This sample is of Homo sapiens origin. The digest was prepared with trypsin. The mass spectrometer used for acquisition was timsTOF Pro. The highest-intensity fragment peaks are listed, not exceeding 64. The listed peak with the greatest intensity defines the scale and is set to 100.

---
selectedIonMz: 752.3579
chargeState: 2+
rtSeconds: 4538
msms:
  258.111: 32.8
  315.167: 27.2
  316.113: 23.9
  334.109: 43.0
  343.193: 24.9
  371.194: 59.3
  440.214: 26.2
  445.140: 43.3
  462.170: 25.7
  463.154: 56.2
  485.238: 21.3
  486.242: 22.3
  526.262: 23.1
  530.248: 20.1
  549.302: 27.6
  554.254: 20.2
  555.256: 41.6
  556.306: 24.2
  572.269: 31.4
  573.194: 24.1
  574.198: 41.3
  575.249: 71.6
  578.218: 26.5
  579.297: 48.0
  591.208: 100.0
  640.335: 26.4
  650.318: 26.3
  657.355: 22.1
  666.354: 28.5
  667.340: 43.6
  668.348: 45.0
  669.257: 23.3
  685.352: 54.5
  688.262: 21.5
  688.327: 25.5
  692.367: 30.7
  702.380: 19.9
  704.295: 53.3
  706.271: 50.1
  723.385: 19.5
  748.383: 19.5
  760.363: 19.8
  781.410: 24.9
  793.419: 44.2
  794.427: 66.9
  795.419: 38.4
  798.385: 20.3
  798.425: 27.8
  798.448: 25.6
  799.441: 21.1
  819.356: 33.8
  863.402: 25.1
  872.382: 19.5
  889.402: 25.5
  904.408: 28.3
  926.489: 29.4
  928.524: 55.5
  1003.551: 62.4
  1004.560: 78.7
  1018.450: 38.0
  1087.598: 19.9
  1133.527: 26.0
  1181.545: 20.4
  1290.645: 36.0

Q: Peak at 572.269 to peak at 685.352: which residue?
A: A residue mass of 113.084, that of leucine or isoleucine (L/I), matches the observed gap of 113.083.

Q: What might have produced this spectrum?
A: DAAINSLLQM[Oxidation]GEEP [0.99]

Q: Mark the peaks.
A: b3 = 258.111, int(INS) = 315.167, int(GEE) = 316.113, int(M[Oxidation]GE) = 334.109, b4 = 371.194, int(QM[Oxidation]GE) = 462.170, int(M[Oxidation]GEE) = 463.154, b5 = 485.238, b6-H2O = 554.254, b6 = 572.269, y5 = 578.218, a7 = 657.355, b7-H2O = 667.340, b7 = 685.352, y6-H2O = 688.262, y6 = 706.271, b8-NH3 = 781.410, b8 = 798.425, y7 = 819.356, b9 = 926.489, y10 = 1133.527

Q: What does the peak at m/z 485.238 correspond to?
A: m/z 485.238: b5, the first 5 residues (DAAIN), charge 1+.

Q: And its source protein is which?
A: Toll-interacting protein (TOLLIP, Q9H0E2), residues 261 to 274.

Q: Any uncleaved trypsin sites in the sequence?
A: No, none.